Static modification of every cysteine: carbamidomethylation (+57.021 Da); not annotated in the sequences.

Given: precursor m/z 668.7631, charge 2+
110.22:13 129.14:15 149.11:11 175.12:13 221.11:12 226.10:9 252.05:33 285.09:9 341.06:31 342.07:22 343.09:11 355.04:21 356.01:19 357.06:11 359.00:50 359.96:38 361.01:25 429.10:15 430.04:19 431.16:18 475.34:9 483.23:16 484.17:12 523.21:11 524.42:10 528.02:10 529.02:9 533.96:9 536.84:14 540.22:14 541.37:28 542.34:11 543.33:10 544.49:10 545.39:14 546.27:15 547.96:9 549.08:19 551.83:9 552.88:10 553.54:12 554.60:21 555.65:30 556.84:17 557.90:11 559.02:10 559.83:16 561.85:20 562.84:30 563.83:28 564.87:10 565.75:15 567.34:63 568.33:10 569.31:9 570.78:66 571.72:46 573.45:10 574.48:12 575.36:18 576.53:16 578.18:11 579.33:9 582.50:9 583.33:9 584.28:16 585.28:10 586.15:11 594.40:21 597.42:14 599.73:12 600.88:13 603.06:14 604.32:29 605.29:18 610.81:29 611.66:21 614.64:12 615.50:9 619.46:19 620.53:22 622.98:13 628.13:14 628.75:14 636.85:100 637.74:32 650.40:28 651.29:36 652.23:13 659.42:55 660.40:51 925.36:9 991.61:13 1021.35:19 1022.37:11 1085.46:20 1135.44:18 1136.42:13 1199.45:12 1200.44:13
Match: HNCM(ox)ENSICR, probability 90%
PTMs: oxidation on M4 | Error: -0.1 ppm | Backbone bonds with an ion: 4 of 9 | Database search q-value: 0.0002 | Protein: Protein kinase C-binding protein NELL2 (NELL2, Q99435) | Species: Homo sapiens | Residues the ladder does not order: M4-C9
Fragment ions: y1 at 175.12 | b2 at 252.05 | precursor-H2O²⁺ at 659.42 | y7 at 925.36 | y8 at 1085.46 | y9 at 1199.45

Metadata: The origin of the sample is Homo sapiens. Sample conditions: material: cerebrospinal fluid. Enzyme: trypsin. Mass spectrometer used: Orbitrap Fusion Lumos. Fragment m/z values are accurate only to about 0.5.